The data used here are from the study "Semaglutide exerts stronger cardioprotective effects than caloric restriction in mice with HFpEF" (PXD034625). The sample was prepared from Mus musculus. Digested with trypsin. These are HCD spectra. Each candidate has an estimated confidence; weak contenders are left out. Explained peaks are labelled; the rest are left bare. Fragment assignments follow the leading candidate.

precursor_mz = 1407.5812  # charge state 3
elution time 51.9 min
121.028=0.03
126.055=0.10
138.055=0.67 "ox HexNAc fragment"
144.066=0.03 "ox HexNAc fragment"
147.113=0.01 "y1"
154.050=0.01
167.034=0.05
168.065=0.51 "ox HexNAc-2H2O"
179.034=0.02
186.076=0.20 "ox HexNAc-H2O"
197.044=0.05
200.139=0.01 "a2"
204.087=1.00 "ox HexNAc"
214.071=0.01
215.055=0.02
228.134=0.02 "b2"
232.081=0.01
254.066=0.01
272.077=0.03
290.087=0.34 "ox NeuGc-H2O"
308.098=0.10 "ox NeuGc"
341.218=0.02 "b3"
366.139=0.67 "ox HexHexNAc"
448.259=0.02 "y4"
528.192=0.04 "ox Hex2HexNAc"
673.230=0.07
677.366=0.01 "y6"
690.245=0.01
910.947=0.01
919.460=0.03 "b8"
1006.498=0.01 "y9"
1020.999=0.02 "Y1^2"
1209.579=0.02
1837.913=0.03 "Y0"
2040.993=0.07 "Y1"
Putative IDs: {"NLINDYVSNQTQGMIK with an N-glycan of about 2383 Da, composition not settled": "strong"}